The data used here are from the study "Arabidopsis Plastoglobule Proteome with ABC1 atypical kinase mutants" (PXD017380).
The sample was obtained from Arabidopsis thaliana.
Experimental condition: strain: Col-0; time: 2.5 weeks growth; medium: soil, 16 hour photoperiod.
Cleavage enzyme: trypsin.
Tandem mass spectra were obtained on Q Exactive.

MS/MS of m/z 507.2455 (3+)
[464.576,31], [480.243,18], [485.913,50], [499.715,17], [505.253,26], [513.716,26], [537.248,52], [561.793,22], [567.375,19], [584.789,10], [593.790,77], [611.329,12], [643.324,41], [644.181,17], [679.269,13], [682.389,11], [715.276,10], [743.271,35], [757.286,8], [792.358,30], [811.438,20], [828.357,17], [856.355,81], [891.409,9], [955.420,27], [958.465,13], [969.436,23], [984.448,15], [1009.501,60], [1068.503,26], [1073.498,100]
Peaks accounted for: 682.389: y6+, 811.438: y7+, 958.465: y8+, 1073.498: y9+, 537.248: y9++, 593.790: y10++, 643.324: y11++, 505.253: y9-CH4SO++, 561.793: y10-CH4SO++, 584.789: y10-H2O++, 611.329: y11-CH4SO++
Best hit: SM(+15.99)VIDM(+15.99)EDHVLKA
Reliability: high, 99%
Next best: none close
Mods: oxidation on M2 and oxidation on M6
Molecular formula: C63H106N16O23S2
Monoisotopic mass: 1518.7058 Da
Bond coverage: 6 of 12
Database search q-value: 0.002
Observed mass: 1518.715 Da